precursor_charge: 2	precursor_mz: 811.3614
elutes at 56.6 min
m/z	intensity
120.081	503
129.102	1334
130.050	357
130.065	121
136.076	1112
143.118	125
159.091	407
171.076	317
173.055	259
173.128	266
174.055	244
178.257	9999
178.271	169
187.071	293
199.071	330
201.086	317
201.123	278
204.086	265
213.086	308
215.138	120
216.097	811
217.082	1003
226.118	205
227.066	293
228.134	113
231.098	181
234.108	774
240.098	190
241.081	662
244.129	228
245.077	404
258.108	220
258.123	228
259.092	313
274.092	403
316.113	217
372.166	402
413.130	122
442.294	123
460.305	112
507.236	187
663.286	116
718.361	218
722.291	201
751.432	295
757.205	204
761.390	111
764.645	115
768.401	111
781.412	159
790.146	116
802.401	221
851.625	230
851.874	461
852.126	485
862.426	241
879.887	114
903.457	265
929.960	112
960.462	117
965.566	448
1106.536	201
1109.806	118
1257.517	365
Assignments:
234.108: y2 +NT
258.123: b2 +WA
372.166: b3 +N
663.286: b5 +YQ
216.097: y2-H2O
217.082: y2-NH3
1257.517: b11-H2O
136.076: immonium Y
159.091: immonium W
Call: WANYQSSTSYSINT
Assignment confidence: very likely
Matched intensity: 18% | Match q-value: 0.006 | Protein: Macrophage-expressed gene 1 protein (MPEG1, Q2M385) | Order taken from the database: W1-A2, Y4-Q5, S6-I12, N13-T14

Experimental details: The specimen is from Homo sapiens. Conditions of this sample: material: brain tumor tissue; clinical group: medulloblastoma; extract: HLA class II immunoprecipitation (Tü39 and L243). Digestion: none; peptides measured without protease treatment. Instrument: Orbitrap Fusion Lumos (fragmentation by HCD).